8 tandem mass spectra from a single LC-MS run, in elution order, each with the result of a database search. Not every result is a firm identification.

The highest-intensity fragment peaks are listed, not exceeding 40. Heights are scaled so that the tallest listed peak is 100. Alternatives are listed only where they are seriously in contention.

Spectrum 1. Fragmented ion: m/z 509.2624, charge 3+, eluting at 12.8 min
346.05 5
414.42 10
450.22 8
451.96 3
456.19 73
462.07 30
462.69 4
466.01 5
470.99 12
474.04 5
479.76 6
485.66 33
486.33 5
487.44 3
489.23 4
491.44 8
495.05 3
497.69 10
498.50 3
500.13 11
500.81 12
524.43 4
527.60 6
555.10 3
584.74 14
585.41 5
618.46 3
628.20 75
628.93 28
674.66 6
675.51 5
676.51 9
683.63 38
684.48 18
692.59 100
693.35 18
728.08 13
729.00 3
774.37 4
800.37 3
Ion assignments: 489.23 (y(4)+); 584.74 (y(10)++); 628.20 (y(11)++); 692.59 (y(12)++); 728.08 (y(13)++); 485.66 (y(13)+++); 676.51 (b(13)++); 462.07 (b(9)++ or y(12)+++)
Peptide: AAQSNLIHSN[Deamidated]KADR
ID confidence: 0.80
Not ruled out: AAQSN[Deamidated]LIHSNKADR (confidence 0.15)
Protein match: Small ribosomal subunit protein bS20 (rpsT, A6QHC8) | Neutral mass: 1524.765 Da

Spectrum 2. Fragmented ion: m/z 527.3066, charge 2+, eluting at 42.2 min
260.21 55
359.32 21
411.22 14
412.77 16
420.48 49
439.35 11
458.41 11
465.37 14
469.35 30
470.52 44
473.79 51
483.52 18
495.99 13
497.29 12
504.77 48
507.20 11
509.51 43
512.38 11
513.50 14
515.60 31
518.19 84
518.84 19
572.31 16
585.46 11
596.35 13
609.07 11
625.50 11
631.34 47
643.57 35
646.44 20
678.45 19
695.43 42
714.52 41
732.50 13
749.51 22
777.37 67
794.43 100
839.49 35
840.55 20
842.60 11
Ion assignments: 260.21 (y(2)+); 359.32 (y(3)+); 458.41 (y(4)+); 572.31 (y(5)+); 643.57 (y(6)+); 714.52 (y(7)+); 842.60 (y(8)+); 470.52 (y(9)++); 411.22 (b(4)+); 596.35 (b(6)+); 695.43 (b(7)+); 794.43 (b(8)+); 678.45 (b(7)-NH3+); 518.19 (precursor-H2O++)
Peptide: [Carbamidomethyl]-GPQAANVVKL
ID confidence: 0.80
Neutral mass: 1052.599 Da

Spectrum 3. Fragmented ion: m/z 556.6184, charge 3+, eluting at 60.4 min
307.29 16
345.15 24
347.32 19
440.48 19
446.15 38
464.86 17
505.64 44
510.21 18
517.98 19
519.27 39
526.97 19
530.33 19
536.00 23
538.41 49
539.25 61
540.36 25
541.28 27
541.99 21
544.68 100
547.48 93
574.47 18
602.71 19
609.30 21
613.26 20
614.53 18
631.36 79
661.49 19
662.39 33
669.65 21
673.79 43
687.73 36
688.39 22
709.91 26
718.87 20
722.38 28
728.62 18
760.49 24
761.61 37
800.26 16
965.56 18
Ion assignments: 345.15 (y(3)+); 446.15 (y(4)+); 574.47 (y(5)+); 631.36 (y(6)+); 760.49 (y(7)+); 530.33 (y(10)++); 661.49 (y(12)++); 510.21 (b(3)+); 609.30 (b(4)+); 722.38 (b(5)+); 519.27 (b(8)++); 662.39 (b(11)++); 718.87 (b(12)++); 464.86 (y(9)-H2O++); 709.91 (b(12)-H2O++)
Peptide: KW[Dioxidation]YVIDAEGQTLGR
ID confidence: 0.80
Neutral mass: 1666.833 Da

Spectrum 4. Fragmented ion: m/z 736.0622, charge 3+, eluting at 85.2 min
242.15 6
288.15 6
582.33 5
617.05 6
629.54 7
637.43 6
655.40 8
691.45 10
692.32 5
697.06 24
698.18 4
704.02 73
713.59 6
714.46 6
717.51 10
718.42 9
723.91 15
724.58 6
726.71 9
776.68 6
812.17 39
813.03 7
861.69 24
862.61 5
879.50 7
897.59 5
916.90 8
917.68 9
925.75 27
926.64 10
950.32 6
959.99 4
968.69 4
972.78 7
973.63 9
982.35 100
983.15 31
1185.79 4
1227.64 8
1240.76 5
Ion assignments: 617.05 (y(10)++); 776.68 (y(13)++); 812.17 (y(14)++); 861.69 (y(15)++); 925.75 (y(16)++); 982.35 (y(17)++); 582.33 (b(5)+)
Peptide: LQLQVAM[Oxidation]GDVLPYKQEDIK with an M+2 precursor
ID confidence: 0.85
Molecular formula: C98H162N24O31S | Neutral mass: 2205.165 Da (M+2 peak) | Order not fixed by the main ion series: L1-Q2, M7-D9, V10-K19

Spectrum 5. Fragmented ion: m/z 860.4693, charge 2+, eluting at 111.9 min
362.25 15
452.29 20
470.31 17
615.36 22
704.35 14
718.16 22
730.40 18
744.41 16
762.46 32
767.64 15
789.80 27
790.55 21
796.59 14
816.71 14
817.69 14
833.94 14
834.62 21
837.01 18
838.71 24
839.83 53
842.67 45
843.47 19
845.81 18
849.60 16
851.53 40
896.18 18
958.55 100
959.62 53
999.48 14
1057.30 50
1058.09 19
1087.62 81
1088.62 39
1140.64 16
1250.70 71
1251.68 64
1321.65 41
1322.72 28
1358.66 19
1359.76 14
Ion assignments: 362.25 (y(4)+); 958.55 (y(9)+); 1087.62 (y(10)+); 1250.70 (y(11)+); 1321.65 (y(12)+); 718.16 (y(13)++); 767.64 (y(14)++); 470.31 (b(5)+); 762.46 (b(7)+); 1358.66 (b(12)+); 730.40 (y(7)-H2O+); 452.29 (b(5)-H2O+); 615.36 (b(6)-H2O+); 744.41 (b(7)-H2O+); 851.53 (precursor-H2O++); 959.62 (y(9)+ 13C); 1088.62 (y(10)+ 13C); 1251.68 (y(11)+ 13C); 1322.72 (y(12)+ 13C); 1359.76 (b(12)+ 13C)
Peptide: SVVIAYEPIW[Oxidation]AIGTGK
ID confidence: 0.55
Not ruled out: SVVIAYEP[Oxidation]IWAIGTGK (confidence 0.15)
Neutral mass: 1718.924 Da

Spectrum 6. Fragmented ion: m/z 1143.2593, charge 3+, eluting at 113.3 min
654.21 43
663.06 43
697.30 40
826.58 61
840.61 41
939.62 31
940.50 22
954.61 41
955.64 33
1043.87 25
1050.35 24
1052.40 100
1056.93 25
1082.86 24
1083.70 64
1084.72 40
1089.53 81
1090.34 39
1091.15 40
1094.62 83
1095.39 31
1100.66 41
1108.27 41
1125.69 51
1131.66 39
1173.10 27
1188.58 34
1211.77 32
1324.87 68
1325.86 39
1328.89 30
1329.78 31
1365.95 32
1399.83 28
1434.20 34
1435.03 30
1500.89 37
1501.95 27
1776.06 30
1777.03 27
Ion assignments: 939.62 (y(8)+); 1328.89 (y(11)+); 1399.83 (y(12)+); 1500.89 (y(13)+); 1776.06 (y(15)+); 1052.40 (y(18)++); 1091.15 (y(28)+++); 840.61 (b(7)+); 954.61 (b(8)+); 1083.70 (b(9)+); 1211.77 (b(10)+); 1324.87 (b(11)+); 663.06 (b(11)++); 1050.35 (b(18)++); 1188.58 (b(20)++); 1365.95 (b(23)++); 1434.20 (b(24)++); 1094.62 (b(28)+++); 1043.87 (y(18)-NH3++); 826.58 (y(7)+ or b(14)++); 940.50 (y(8)+ 13C); 1084.72 (b(9)+ 13C); 1325.86 (b(11)+ 13C); 1329.78 (y(11)+ 13C); 1501.95 (y(13)+ 13C); 1777.03 (y(15)+ 13C)
Peptide: RVIEQTINEKLPDDFQTAEFLLEHGQLDK with an M+1 precursor
ID confidence: 0.95
Molecular formula: C152H240N40O50 | Protein match: Acetyl-coenzyme A carboxylase carboxyl transferase subunit beta (accD, A6QHN5) | Neutral mass: 3426.756 Da (M+1 peak) | Order not fixed by the main ion series: V2-I7, P12-D14, F15-Q16, E19-F20, L22-E23, G25-D28

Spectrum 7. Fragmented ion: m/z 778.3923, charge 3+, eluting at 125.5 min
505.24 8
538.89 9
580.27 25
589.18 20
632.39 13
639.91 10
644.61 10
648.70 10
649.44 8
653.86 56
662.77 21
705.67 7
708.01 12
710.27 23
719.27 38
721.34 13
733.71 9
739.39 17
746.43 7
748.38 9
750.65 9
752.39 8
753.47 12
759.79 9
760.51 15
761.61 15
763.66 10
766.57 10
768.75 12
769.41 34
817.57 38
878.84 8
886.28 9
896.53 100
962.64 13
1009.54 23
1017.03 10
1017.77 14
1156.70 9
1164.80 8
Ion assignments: 896.53 (y(7)+); 1009.54 (y(8)+); 505.24 (y(8)++); 1156.70 (y(9)+); 752.39 (b(6)+); 962.64 (b(8)+); 538.89 (b(9)++); 662.77 (b(11)++); 719.27 (b(12)++); 653.86 (b(11)-H2O++); 580.27 (y(4)-NH3+ or b(10)-H2O++)
Peptide: [Carbamidomethyl]-IAFHEPPINTFLPDSTYWK
ID confidence: 0.20
Not ruled out: IAFH[Carbamidomethyl]EPPINTFLPDSTYWK (confidence 0.10)
Neutral mass: 2332.155 Da

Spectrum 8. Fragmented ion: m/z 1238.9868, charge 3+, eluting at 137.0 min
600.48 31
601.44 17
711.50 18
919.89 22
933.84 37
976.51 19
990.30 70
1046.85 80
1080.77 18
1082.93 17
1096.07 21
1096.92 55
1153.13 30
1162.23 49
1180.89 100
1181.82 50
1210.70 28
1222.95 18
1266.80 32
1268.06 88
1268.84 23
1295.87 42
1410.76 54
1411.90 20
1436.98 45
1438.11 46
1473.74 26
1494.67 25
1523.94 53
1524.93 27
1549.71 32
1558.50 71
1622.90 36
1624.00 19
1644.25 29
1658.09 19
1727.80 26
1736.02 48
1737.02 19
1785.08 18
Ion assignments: 600.48 (y(5)+); 1180.89 (y(10)+); 1295.87 (y(11)+); 1410.76 (y(12)+); 1523.94 (y(13)+); 1622.90 (y(14)+); 1736.02 (y(15)+); 1473.74 (y(27)++); 933.84 (b(18)++); 1096.92 (b(21)++); 1153.13 (b(22)++); 1210.70 (b(23)++); 1268.06 (b(24)++); 1438.11 (b(27)++); 1494.67 (b(28)++); 1558.50 (b(29)++); 1727.80 (b(32)++); 1785.08 (b(33)++); 711.50 (y(6)-NH3+); 1549.71 (b(29)-H2O++); 1181.82 (y(10)+ 13C); 1411.90 (y(12)+ 13C); 1524.93 (y(13)+ 13C); 1624.00 (y(14)+ 13C); 1737.02 (y(15)+ 13C)
Peptide: NN[Deamidated]AEVQLGADKAAIFDAHLLVLDDPELIQPIQDK
ID confidence: 0.30
Not ruled out: NNAEVQ[Deamidated]LGADKAAIFDAHLLVLDDPELIQPIQDK (confidence 0.30)
Neutral mass: 3713.939 Da

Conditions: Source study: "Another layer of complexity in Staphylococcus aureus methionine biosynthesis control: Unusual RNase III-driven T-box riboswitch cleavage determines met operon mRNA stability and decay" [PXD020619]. The analysed material came from Staphylococcus aureus subsp. aureus str. Newman. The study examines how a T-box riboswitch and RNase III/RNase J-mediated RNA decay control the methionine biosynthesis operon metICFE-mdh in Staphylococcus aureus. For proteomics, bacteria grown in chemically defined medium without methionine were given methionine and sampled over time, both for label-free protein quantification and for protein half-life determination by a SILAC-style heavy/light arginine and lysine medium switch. Sample details: strain: Newman; material: cells; medium: chemically defined medium without methionine; treatment: methionine addition after methionine deprivation; dose: 10 mM methionine; time: 60 min after methionine addition; method: Orbitrap Elite, label-free. Protease for the digest: trypsin. Precursor fragmentation: CID. Low-resolution MS/MS; allow 0.5 m/z on fragment masses.